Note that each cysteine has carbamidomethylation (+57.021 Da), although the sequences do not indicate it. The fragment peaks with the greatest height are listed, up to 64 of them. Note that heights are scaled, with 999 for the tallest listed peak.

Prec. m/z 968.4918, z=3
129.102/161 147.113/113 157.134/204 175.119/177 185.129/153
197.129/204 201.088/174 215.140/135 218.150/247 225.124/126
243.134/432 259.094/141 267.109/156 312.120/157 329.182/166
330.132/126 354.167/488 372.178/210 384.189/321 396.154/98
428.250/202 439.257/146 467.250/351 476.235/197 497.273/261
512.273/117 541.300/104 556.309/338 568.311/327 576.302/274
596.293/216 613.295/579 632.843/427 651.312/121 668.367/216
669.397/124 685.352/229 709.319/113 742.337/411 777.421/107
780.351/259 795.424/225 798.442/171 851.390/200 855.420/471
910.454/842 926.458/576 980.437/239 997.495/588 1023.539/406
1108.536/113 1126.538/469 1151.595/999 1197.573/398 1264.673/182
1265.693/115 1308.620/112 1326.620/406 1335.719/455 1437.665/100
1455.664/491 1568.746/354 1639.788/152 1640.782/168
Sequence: [Gln->pyro-Glu]-QIELEKADIQLALEEAEAALEHEEAK [99%]
PTMs: cyclisation to pyroglutamate on the N-terminus
Bonds covered: 22 of 25
Source protein: Myosin-3 (MYH3, P11055)
Protein positions: 1533-1558
Residues whose order the peaks leave open: Q1-I2, K6-A7
Annotated peaks: b10 at 1151.60, b8 at 910.45, y9 at 997.50, y5 at 613.30, y8 at 926.46, y13 at 1455.66, b3 at 354.17, y7 at 855.42, y10 at 1126.54, b12 at 1335.72, internal IE at 243.13, b11^2+ at 632.84, y6 at 742.34, b9 at 1023.54, y12 at 1326.62, y11 at 1197.57, y14 at 1568.75, b4 at 467.25, b10^2+ at 576.30, y2 at 218.15, b7 at 795.42, b5 at 596.29, b12^2+ at 668.37, internal ELE at 372.18, internal LA-CO at 157.13, a2 at 197.13, internal KADI at 428.25, y4 at 476.24, b11 at 1264.67, internal EA at 201.09, y15 13C at 1640.78, y3-H2O at 329.18, y1-H2O at 129.10, internal EEA-H2O at 312.12, internal EH at 267.11, internal LA at 185.13, y15 at 1639.79, a4 at 439.26, internal EE at 259.09, internal IE-CO at 215.14, internal EEA at 330.13, b2 at 225.12, b9^2+ at 512.27, y10-H2O at 1108.54, y1 at 147.11, y12-H2O at 1308.62, b7-H2O at 777.42, internal EHE at 396.15

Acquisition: The sample under study is from Homo sapiens. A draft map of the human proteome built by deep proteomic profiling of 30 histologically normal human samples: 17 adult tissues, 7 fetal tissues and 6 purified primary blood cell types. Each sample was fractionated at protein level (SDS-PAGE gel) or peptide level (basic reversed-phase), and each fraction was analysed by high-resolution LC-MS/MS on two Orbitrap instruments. Recorded for this sample: clinical group: histologically normal; time: fetal; material: liver; extract: basic reversed-phase peptide fractionation; method: basic reversed-phase fractionation, LTQ Orbitrap Elite; fraction: 01. Peptides were produced with trypsin as the protease. The technique used to fragment the peptides was HCD.